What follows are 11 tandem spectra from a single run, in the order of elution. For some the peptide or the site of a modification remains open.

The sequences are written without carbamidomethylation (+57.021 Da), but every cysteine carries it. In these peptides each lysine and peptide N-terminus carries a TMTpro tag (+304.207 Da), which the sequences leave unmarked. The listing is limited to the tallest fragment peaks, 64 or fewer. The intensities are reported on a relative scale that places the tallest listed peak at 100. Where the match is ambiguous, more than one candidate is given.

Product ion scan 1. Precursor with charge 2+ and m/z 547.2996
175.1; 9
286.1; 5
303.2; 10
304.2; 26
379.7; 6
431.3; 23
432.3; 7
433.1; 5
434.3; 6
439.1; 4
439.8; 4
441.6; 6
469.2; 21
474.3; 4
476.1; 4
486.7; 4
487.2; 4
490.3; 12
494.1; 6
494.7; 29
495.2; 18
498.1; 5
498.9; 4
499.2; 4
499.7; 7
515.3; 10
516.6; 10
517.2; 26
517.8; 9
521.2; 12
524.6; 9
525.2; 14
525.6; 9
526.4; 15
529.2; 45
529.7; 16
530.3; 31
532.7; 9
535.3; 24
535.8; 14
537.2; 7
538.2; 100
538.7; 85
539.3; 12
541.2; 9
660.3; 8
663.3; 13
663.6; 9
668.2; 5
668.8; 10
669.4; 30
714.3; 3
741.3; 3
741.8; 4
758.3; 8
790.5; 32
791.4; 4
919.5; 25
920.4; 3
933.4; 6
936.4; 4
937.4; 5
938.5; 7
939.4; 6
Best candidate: NGVSEQR
Chance of being right: 25%
Competing matches: something unlisted (75%)
Explained peaks: 175.1 -> y1+, 303.2 -> y2+, 476.1 -> b2+, 919.5 -> b6+, 286.1 -> y2-NH3+, 538.2 -> prec-H2O++, 920.4 -> b6+ isotope

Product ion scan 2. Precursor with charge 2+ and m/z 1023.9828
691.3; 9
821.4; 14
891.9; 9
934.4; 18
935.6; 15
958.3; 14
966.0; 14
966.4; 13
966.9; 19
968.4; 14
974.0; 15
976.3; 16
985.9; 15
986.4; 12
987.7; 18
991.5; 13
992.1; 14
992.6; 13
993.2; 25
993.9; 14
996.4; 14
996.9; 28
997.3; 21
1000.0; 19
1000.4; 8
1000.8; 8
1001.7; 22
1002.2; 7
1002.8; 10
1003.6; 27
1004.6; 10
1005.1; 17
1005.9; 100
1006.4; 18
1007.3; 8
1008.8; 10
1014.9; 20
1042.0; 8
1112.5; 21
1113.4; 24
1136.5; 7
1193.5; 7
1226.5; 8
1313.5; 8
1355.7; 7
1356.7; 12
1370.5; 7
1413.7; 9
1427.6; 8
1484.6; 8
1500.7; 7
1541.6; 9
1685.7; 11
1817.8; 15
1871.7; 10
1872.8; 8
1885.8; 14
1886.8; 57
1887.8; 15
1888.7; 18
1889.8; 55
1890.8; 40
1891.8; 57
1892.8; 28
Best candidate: unknown

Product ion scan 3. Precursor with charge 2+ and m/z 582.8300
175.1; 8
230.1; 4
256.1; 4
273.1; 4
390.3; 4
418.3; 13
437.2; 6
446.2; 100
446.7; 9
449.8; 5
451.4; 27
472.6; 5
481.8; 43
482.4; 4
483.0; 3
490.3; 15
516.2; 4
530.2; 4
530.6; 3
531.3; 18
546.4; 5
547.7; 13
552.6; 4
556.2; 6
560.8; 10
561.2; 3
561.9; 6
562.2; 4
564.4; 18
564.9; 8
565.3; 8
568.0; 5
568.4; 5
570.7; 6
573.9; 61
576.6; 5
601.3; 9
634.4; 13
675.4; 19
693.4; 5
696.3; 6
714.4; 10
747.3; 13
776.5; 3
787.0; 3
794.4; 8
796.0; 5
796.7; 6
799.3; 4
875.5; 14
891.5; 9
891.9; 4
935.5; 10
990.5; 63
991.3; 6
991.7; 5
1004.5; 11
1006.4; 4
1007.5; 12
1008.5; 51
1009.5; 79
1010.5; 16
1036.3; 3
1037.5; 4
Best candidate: IQETVDR
Chance of being right: 80%
Competing matches: something unlisted (20%)
Explained peaks: 175.1 -> y1+, 490.3 -> y4+, 747.3 -> y6+, 418.3 -> b1+, 546.4 -> b2+, 675.4 -> b3+, 776.5 -> b4+, 875.5 -> b5+, 990.5 -> b6+, 273.1 -> y2-NH3+, 601.3 -> y5-H2O+, 390.3 -> a1+, 573.9 -> prec-H2O++, 991.3 -> b6+ isotope

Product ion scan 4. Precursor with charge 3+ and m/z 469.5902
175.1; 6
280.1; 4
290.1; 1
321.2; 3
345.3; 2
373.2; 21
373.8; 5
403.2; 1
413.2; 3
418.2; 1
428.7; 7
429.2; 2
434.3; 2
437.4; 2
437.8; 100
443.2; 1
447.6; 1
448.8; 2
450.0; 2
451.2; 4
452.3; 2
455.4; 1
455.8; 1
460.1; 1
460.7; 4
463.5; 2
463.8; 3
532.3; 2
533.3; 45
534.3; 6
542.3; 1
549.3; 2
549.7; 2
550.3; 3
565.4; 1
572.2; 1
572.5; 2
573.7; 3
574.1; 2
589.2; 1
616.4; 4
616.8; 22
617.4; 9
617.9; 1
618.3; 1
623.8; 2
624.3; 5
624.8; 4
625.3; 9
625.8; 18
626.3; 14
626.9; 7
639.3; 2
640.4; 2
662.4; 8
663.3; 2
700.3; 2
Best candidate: LDEGERLDR
Chance of being right: 95%
Competing matches: none
Explained peaks: 175.1 -> y1+, 280.1 -> y4++, 373.2 -> y6++, 437.8 -> y7++, 533.3 -> b2+, 662.4 -> b3+, 616.8 -> b8++, 534.3 -> b2+ isotope, 663.3 -> b3+ isotope

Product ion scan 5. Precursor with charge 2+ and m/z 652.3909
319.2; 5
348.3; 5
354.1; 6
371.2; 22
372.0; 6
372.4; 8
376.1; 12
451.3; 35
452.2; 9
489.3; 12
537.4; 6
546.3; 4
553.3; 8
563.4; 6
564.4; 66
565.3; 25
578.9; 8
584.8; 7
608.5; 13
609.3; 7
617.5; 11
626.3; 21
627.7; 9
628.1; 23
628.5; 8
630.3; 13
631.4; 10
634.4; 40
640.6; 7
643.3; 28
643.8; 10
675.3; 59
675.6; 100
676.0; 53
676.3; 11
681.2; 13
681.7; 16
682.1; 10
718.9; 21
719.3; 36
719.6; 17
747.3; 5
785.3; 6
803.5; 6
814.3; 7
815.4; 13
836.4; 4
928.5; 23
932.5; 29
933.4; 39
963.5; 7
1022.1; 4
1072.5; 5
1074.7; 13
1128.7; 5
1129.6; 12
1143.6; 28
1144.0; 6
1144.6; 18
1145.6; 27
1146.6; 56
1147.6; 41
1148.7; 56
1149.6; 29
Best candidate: AAVEAGRAVR
Chance of being right: 50%
Competing matches: something unlisted (50%)
Explained peaks: 928.5 -> y9+, 376.1 -> b1+, 546.3 -> b3+, 675.6 -> b4+, 803.5 -> b6+, 1129.6 -> b9+, 785.3 -> b6-H2O+, 348.3 -> a1+, 643.3 -> prec-H2O++

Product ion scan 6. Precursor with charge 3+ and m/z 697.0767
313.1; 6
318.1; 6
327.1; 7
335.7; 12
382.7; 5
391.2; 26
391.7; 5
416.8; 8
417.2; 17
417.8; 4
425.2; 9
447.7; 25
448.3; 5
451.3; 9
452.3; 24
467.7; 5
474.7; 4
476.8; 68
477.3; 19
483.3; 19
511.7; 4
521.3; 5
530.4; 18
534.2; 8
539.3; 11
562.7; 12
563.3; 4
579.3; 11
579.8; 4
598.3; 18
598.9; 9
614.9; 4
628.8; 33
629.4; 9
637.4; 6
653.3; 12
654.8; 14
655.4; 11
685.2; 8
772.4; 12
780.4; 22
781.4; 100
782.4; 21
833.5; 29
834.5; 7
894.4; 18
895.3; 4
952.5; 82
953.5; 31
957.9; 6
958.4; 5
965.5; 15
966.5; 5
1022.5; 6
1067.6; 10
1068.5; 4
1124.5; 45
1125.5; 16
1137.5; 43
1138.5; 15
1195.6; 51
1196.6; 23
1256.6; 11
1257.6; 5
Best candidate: no peptide assigned

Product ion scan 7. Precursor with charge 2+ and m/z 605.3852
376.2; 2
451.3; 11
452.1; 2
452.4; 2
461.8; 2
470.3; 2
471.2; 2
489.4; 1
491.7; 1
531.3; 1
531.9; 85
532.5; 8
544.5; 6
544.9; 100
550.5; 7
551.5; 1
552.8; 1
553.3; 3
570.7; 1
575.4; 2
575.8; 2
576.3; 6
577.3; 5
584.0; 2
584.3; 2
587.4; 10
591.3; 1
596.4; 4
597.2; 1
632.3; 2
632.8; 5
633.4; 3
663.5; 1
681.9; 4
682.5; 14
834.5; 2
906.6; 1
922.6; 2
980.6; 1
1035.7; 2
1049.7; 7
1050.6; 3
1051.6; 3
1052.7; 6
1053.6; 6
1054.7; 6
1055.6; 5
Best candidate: APALPAPLR
Chance of being right: 60%
Competing matches: something unlisted (40%)
Explained peaks: 553.3 -> y5+, 834.5 -> y8+, 376.2 -> b1+, 544.5 -> b3+, 1035.7 -> b8+, 596.4 -> prec-H2O++

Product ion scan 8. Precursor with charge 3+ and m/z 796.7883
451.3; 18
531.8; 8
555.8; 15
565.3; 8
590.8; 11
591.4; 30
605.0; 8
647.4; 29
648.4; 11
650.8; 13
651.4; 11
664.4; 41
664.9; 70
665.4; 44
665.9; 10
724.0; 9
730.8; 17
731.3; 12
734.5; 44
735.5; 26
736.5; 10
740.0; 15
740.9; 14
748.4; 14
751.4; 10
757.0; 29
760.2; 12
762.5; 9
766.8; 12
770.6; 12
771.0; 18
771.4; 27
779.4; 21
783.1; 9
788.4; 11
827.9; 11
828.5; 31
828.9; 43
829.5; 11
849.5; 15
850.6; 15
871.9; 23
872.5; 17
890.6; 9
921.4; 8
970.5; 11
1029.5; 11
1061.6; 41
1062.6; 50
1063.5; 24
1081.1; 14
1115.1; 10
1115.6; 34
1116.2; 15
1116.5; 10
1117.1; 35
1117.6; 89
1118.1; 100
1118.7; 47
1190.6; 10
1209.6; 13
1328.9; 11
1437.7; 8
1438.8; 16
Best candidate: KWWAFPDDSPVK
Chance of being right: 80%
Competing matches: something unlisted (20%)
Explained peaks: 451.3 -> y1+, 647.4 -> y3+, 734.5 -> y4+, 849.5 -> y5+, 1061.6 -> y7+, 531.8 -> y7++, 605.0 -> y8++, 590.8 -> b4++, 664.4 -> b5++, 770.6 -> b7++, 827.9 -> b8++, 871.9 -> b9++, 648.4 -> y3+ isotope, 735.5 -> y4+ isotope

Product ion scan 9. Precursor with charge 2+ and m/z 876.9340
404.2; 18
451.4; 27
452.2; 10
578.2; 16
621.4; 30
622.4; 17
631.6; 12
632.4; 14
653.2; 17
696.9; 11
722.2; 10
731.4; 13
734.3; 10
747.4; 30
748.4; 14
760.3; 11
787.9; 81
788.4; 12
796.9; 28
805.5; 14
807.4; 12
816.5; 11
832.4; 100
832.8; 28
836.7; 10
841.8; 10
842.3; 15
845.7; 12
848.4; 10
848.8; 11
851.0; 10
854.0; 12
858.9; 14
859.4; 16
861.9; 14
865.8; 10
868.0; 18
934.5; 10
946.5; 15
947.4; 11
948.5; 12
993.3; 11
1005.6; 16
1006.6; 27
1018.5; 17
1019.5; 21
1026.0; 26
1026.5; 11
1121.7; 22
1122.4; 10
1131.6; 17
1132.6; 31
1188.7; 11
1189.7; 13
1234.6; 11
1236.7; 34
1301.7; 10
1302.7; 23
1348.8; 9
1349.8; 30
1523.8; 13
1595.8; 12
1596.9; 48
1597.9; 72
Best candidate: unassigned

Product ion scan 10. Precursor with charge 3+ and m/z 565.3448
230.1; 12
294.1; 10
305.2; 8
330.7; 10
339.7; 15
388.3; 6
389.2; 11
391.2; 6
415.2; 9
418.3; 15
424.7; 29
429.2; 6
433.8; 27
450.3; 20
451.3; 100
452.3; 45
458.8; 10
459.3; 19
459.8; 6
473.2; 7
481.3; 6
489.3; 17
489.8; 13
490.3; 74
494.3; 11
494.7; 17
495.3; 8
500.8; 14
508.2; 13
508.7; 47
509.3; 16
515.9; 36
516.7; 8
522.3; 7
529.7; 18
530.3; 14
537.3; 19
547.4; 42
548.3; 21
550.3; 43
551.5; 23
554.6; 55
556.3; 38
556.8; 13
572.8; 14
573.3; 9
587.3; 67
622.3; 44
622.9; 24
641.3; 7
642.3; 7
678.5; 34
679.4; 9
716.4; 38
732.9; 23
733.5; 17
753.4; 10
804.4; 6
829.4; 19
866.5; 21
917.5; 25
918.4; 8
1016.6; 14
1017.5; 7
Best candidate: unidentified

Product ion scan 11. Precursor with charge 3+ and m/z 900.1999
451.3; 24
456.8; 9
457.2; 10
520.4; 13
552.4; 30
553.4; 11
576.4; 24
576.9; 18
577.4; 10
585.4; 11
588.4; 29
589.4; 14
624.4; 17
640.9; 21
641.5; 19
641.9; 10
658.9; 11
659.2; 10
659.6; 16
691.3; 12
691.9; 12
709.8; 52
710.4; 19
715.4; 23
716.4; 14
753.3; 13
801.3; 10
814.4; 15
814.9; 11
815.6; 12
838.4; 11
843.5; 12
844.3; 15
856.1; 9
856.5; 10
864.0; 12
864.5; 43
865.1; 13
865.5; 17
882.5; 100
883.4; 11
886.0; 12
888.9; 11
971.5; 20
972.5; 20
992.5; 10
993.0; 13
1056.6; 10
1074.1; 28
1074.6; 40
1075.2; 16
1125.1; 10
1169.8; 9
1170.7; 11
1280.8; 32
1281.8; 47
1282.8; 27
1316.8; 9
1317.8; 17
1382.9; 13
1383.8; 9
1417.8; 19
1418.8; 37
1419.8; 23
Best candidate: no peptide assigned

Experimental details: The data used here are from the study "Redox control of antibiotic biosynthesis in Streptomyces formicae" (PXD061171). The biological source of the sample is Streptomyces formicae. The sample: material: whole-cell biomass; medium: SFM agar; time: 5 days growth. Cleaved with trypsin. Fragmentation: CID; instrument: Orbitrap Eclipse. Fragment masses are of low resolution, good to about 0.5 m/z.